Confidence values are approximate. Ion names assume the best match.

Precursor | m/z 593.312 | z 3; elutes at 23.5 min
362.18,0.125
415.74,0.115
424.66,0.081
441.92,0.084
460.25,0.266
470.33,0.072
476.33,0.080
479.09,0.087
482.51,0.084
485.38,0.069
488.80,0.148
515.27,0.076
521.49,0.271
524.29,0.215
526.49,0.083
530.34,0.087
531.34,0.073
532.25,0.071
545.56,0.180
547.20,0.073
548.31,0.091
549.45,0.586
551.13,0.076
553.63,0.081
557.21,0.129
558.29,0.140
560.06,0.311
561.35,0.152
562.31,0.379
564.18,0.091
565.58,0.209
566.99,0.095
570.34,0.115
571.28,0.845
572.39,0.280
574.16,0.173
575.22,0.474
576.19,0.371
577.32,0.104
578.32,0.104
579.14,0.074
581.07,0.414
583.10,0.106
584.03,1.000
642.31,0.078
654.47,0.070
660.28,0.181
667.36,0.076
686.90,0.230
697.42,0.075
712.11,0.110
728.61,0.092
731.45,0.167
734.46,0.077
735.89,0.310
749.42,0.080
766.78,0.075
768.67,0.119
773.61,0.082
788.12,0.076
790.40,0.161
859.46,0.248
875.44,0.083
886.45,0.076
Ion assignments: 561.35 y5, 660.28 y6 +V, 731.45 y7 +A, 859.46 y9 +GA, 547.20 y11(2+) +YA, 485.38 b4, 460.25 b8(2+), 488.80 b9(2+) +G, 524.29 b10(2+) +A, 560.06 b11(2+) +A, 788.12 b15(2+), 642.31 y6-18
Plausible peptides:
- HPLHVTYAGAAVDELGK, high
Matched intensity: 18%
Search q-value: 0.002
Species: Homo sapiens
Observed mass: 1776.914 Da
Peptide ends: one end was not made by the enzyme
Order taken from the database: H1-H4, V5-T6, Y7-A8, D13-L15, G16-K17

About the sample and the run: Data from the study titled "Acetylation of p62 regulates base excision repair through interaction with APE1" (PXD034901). Material from Homo sapiens was analysed. Sample details: material: cells; genotype: Flag-p62 K264Q (acetylation-mimic) expression; treatment: pull-down bait Flag-p62-K264Q; extract: Flag-M2 affinity purification. Protease for the digest: trypsin. How were the spectra acquired? On LTQ Orbitrap Elite, using CID. MS2 resolution: low (0.5 m/z tolerance).